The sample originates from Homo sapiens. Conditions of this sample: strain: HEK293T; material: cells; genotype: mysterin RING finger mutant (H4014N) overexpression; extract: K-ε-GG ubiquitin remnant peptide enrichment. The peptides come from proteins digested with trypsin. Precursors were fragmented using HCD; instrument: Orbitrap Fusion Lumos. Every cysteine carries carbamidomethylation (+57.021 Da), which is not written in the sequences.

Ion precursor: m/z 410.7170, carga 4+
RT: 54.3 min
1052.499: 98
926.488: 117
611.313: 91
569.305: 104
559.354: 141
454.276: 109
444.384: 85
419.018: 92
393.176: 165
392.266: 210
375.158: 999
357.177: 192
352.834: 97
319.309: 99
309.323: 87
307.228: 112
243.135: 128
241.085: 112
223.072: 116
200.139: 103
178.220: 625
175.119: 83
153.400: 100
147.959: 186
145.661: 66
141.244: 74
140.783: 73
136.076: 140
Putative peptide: LENLMLDK[GG]DGHIK
Confidence: probable, 90%
Formula: C70H118N20O23S
Theoretical neutral mass: 1638.8399 Da
Backbone bonds with an ion: 4 of 12
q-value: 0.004
Measured neutral mass: 1638.839 Da
Order taken from the database: L1-E2, L4-K8, G10-K13
Matched peaks: 243.135 b2, 357.177 b3, 454.276 y4, 569.305 y5